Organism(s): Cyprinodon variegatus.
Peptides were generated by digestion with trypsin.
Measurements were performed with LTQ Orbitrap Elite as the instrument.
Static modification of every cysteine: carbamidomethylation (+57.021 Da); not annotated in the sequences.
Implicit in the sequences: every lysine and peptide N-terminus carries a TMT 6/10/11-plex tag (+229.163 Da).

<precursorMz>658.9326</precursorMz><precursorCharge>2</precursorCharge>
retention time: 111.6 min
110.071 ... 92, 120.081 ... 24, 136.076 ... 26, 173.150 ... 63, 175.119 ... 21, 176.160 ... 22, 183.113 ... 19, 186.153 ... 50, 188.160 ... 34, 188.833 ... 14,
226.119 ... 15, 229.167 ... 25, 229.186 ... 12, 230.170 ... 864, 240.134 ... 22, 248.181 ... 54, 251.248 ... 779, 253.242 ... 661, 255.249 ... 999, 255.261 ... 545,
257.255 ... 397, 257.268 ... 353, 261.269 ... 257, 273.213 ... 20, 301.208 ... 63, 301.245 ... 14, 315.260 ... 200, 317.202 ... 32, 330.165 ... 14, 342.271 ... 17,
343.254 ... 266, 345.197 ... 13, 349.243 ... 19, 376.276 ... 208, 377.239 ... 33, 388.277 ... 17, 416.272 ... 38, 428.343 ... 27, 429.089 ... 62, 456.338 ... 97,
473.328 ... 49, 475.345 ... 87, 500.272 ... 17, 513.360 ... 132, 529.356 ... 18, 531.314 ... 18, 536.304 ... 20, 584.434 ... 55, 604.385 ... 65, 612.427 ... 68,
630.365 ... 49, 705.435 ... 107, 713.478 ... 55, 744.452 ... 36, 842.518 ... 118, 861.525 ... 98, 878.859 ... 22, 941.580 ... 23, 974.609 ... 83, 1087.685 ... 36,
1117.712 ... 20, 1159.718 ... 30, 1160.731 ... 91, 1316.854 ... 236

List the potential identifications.
- LIGVTEVK: 99%

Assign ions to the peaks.
mz,ion
230.170,cleaved tag
315.260,a1
330.165,internal VTE
343.254,b1
376.276,y1
428.343,a2
456.338,b2
475.345,y2
513.360,b3
584.434,a4
604.385,y3
612.427,b4
705.435,y4
713.478,b5
842.518,b6
861.525,y6
941.580,b7
974.609,y7
1316.854,precursor

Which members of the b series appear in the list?
b1, b2, b3, b4, b5, b6 and b7.

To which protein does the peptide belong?
1-acylglycerol-3-phosphate O-acyltransferase 3 (A0A3Q2D6Z4), residues 355 to 362.

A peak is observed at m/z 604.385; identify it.
The m/z 604.385 peak is y3, meaning the last 3 residues (EVK), charge 1+.

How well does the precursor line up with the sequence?
The calculated m/z comes out at 658.9313, for an error of +1.9 ppm.